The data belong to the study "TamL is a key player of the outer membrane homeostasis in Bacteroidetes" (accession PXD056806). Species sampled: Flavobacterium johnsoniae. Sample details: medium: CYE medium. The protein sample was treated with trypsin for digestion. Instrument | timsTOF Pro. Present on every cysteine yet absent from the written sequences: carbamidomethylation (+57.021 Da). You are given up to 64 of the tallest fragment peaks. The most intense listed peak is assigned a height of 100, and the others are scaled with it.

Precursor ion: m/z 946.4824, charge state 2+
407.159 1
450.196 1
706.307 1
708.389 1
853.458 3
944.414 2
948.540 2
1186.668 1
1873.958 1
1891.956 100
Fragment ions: y9 948.54; y11 +TH 1186.67; y16^2+ 853.46; b4 407.16; b7 +AVE 706.31; b9 +TH 944.41; p 1891.96
Suggested sequence: GEYGAVETHGGSLLQFVK, 60%; else something else, 40%